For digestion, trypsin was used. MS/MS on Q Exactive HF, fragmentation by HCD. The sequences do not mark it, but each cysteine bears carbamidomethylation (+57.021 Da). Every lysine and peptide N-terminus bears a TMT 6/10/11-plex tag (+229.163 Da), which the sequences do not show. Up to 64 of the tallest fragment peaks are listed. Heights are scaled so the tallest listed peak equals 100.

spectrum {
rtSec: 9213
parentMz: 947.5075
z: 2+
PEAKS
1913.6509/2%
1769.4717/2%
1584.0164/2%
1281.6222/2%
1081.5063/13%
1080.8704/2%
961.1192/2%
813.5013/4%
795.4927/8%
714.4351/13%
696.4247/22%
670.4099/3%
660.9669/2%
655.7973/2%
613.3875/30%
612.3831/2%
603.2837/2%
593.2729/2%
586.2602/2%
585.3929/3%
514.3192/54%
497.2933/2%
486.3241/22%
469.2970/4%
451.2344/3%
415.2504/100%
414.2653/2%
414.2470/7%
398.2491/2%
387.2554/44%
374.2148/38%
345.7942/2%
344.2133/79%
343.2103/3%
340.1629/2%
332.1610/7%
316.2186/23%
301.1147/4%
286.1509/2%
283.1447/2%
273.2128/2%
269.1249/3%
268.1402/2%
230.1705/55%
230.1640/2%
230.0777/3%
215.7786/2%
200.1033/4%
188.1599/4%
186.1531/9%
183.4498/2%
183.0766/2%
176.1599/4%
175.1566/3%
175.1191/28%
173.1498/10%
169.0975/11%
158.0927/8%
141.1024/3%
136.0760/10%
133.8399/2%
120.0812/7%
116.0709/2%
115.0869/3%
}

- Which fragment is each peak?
  y1 (175.12); y3 (374.21); y5 (603.28); y9 (1081.51); y11 (1281.62); b1 (344.21); b2 (415.25); b3 (514.32); b4 (613.39); b5 (714.44); b6 (813.50); y1-17 (158.09); y2-17 (286.15); y5-17 (586.26); b3-17 (497.29); b5-18 (696.42); b6-18 (795.49); a1 (316.22); a2 (387.26); a3 (486.32); a4 (585.39); internal PA-28 (141.10); internal PA (169.10); internal AQ (200.10); internal ND (230.08); internal NDA (301.11); internal PAY (332.16); internal PAYFN (593.27); imm(F) (120.08); imm(Y) (136.08); intact tag (230.17)

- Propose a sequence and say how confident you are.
  1. NAVVTVPAYFNDAQR	99%

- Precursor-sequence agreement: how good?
  The deviation from the calculated m/z of 947.5047 is +3.0 ppm.

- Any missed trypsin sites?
  None present.